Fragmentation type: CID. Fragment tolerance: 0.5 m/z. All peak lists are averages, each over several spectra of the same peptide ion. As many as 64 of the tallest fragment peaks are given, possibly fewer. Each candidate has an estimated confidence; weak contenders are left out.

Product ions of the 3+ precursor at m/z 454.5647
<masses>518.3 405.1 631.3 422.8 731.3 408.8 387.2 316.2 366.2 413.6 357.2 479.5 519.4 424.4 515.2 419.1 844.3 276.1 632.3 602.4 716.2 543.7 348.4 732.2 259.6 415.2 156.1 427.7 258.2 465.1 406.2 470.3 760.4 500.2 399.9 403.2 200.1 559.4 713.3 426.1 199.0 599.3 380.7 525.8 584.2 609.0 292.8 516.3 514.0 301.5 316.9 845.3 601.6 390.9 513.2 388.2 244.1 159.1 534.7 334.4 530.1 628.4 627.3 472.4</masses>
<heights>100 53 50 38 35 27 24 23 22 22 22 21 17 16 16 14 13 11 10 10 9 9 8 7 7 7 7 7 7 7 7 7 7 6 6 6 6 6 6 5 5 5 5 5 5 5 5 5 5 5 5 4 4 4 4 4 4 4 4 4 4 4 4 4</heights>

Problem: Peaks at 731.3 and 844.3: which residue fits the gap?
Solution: Spacing 113.0 -> leucine or isoleucine (L/I), residue mass 113.1.

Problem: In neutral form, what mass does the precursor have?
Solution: A neutral mass of 1360.672 Da follows from (m/z − 1.00728) × 3.

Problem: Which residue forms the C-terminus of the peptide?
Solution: Lysine, K.

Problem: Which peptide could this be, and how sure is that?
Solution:
  AKEDASELLEEK, very high, 99%

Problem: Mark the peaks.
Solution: 518.3 [y4], 405.1 [y3], 631.3 [y5], 422.8 [b8^2+], 731.3 [b7], 387.2 [y3-18], 316.2 [y5^2+], 366.2 [b7^2+], 413.6 [b8-18^2+], 357.2 [b7-18^2+], 479.5 [b9^2+], 519.4 [y4 iso1], 424.4 [y7^2+], 515.2 [b5], 844.3 [b8], 276.1 [y2], 632.3 [y5 iso1], 543.7 [b10^2+], 732.2 [b7 iso1], 406.2 [y3 iso1], 760.4 [y6], 500.2 [y4-18], 200.1 [b2], 713.3 [b7-18], 380.7 [y6^2+], 584.2 [b6-18], 516.3 [b5 iso1], 845.3 [b8 iso1]

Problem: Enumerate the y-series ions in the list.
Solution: y2, y3, y4, y5, y6 and y7.